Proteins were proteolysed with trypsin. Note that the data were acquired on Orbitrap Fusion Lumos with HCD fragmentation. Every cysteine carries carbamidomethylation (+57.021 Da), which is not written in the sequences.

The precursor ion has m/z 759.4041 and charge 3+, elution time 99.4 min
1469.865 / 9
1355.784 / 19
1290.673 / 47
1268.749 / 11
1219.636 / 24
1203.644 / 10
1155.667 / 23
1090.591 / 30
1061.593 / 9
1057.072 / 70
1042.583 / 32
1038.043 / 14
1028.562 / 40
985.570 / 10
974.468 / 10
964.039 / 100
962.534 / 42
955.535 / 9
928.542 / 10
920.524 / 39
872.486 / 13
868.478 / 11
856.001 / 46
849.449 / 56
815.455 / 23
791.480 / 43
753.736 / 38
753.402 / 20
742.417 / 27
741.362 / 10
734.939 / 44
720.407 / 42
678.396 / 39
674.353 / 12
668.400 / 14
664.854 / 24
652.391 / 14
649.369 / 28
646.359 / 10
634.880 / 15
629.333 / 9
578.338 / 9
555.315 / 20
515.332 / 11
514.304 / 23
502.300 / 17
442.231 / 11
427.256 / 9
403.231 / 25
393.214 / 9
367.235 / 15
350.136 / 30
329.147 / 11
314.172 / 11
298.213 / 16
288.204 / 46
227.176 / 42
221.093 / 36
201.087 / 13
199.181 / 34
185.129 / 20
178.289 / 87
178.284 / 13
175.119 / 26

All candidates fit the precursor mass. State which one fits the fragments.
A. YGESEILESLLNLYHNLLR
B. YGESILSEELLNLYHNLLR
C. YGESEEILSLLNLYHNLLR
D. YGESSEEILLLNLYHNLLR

The answer is C. Matched fragment ions of the b and y series: 20 for A, 17 for B, 22 for C and 17 for D.

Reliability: 0.99
Assignments:
* 964.039 = y16²⁺
* 1057.072 = y18²⁺
* 856.001 = y14²⁺
* 288.204 = y2
* 734.939 = y12²⁺
* 791.480 = y13²⁺
* 227.176 = int. IL
* 1028.562 = y17²⁺
* 678.396 = y11²⁺
* 920.524 = y15²⁺
* 753.736 = prec-NH3³⁺
* 221.093 = b2
* 199.181 = int. IL-CO
* 1042.583 = y8
* 350.136 = b3
* 175.119 = y1
* 815.455 = y6
* 1155.667 = y9
* 753.402 = prec-H2O³⁺
* 1355.784 = y11
* 634.880 = y10²⁺
* 652.391 = y5
* 1268.749 = y10
* 515.332 = y4
* 928.542 = y7
* 578.338 = y9²⁺
* 955.535 = y16-NH3²⁺